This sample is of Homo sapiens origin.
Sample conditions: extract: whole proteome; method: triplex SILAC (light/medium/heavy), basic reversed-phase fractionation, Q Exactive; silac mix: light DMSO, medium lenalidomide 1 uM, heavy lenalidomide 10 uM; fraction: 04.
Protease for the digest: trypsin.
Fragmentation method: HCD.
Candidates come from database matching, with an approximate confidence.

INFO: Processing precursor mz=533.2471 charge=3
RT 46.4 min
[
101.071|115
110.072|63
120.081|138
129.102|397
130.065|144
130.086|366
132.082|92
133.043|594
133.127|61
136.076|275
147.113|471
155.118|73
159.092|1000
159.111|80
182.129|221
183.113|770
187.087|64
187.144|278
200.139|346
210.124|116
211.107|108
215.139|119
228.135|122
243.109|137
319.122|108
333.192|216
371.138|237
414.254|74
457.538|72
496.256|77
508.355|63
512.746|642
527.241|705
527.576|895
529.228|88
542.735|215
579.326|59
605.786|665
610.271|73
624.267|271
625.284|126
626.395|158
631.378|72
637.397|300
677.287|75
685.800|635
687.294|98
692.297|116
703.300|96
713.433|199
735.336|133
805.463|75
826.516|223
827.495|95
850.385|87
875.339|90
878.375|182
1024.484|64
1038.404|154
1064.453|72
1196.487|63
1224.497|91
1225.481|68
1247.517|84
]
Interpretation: QVC[Carbamidomethyl]WGARDEYWK
How sure: 99%
Modifications: carbamidomethylation on C3; Chemical formula: C72H100N20O20S; Share of listed intensity explained: 64%; Species: Homo sapiens; Order not shown by the fragments: G5-E9
Assignments: [(159.092, "imm(W)"), (527.576, "precursor-NH3+++"), (527.241, "precursor-H2O+++"), (605.786, "y9++"), (512.746, "y8++"), (685.800, "y10++"), (133.043, "imm(C(cam))"), (147.113, "y1+"), (129.102, "y1-H2O+"), (130.086, "y1-NH3+"), (200.139, "a2+"), (136.076, "imm(Y)"), (624.267, "b10-H2O++"), (371.138, "b3-NH3+"), (333.192, "y2+"), (542.735, "b9-H2O++"), (735.336, "y11++"), (228.135, "b2+"), (210.124, "b2-H2O+"), (101.071, "a1+"), (211.107, "b2-NH3+"), (1247.517, "b10-H2O+"), (496.256, "y3+"), (677.287, "y10-NH3++"), (457.538, "y10+++"), (1024.484, "y8+")]